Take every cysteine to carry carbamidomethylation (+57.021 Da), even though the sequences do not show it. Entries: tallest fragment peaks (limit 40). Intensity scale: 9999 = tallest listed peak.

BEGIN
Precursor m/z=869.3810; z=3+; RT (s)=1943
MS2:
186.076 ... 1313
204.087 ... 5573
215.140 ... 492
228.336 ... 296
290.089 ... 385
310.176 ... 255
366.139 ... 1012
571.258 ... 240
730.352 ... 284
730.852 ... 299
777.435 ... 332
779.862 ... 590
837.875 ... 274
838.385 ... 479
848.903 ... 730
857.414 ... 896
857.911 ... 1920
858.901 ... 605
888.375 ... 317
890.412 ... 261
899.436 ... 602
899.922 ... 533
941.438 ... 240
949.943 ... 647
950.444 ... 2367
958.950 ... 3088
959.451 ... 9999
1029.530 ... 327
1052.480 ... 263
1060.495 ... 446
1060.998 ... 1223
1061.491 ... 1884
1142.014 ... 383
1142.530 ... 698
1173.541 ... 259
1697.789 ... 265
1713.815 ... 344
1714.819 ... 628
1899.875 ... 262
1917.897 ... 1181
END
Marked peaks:
- 204.087: oxonium HexNAc
- 958.950: Y1^2+
- 186.076: oxonium HexNAc-H2O
- 366.139: oxonium HexHexNAc
- 857.414: Y0^2+
- 1714.819: Y0 13C
- 215.140: a2
- 838.385: y7-NH3
- 1060.495: Y2^2+
- 1713.815: Y0
- 1029.530: b10
- 310.176: y2
- 571.258: y4
Putative peptide: ELTDTGKNAVN[Glycan:HexNAc2Hex3]CTYK (prob. 90%)
Modified residues: an N-glycan of composition HexNAc2Hex3 on N11
Monoisotopic mass: 2605.1212 Da
Share of listed intensity explained: 36%
Backbone bonds with an ion: 3 of 14

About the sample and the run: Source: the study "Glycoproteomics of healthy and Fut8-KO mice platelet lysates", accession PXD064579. Organism(s): Mus musculus. Experimental condition: material: platelet lysate; extract: HILIC glycopeptide enrichment of tryptic peptides. Enzyme: trypsin. Fragment spectra were generated by HCD and measured on Orbitrap Exploris 480.